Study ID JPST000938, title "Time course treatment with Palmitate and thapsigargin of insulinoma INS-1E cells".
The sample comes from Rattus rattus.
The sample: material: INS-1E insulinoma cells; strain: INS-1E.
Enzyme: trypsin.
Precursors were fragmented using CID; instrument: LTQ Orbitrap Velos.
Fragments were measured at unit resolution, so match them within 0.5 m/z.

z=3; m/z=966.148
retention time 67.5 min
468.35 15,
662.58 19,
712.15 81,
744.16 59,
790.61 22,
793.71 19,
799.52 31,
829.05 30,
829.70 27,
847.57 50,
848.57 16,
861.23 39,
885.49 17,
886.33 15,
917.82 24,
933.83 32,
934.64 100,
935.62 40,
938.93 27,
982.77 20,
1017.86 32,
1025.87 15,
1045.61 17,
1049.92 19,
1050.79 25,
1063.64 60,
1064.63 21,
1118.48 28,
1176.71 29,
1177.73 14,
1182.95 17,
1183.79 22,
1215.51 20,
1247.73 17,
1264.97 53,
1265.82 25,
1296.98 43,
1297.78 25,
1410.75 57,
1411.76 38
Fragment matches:
934.64  y10
1063.64  y11
744.16  b10 2+
1410.75  y14
847.57  y9
935.62  y10 isotope
861.23  b12 2+
1411.76  y14 isotope
799.52  b4
1176.71  y12
1118.48  b18 2+
917.82  b13 2+
790.61  y8
1064.63  y11 isotope
1215.51  y23 2+
662.58  y6
1049.92  y20 2+
1247.73  y13
848.57  y9 isotope
468.35  b1
1025.87  b15 2+
1177.73  y12 isotope
Interpretation: (itraq8)-YSEDRIGM(ox)VDYALESGGASVISTR
Confidence in the match: very likely
Competing matches: none
Bonds covered: 10 of 23
Source protein: Similar to SUN2 (Predicted), isoform CRA_a (Sun2, A6HST7)